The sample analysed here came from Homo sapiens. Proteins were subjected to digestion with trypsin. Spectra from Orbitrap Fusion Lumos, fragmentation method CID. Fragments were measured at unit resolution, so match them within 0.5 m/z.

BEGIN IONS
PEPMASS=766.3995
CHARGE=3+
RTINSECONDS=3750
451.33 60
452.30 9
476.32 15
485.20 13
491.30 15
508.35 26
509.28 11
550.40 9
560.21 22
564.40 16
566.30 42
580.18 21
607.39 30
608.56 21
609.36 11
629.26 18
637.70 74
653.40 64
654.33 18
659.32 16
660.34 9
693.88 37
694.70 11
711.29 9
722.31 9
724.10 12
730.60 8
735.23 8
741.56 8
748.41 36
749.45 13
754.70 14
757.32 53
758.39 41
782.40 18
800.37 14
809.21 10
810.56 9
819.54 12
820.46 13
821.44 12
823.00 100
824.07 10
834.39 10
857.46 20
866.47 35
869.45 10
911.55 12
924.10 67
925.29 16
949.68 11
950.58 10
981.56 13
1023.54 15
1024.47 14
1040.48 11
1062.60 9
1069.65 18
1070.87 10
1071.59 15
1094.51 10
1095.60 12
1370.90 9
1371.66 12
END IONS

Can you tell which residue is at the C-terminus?
Residue: lysine (K).

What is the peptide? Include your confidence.
[TMTpro]-HTPLVEFEEEESDK[TMTpro]
Est. probability: 0.99

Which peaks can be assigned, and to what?
- 451.33: y(1)
- 452.30: y(1) isotope
- 491.30: b(6)++
- 566.30: y(2)
- 629.26: b(8)++
- 653.40: y(3)
- 654.33: y(3) isotope
- 693.88: b(9)++
- 735.23: b(4)-H2O
- 782.40: y(4)
- 823.00: b(11)++
- 857.46: b(12)-H2O++
- 866.47: b(12)++
- 911.55: y(5)
- 924.10: b(13)++
- 981.56: b(6)
- 1023.54: y(6)-NH3
- 1040.48: y(6)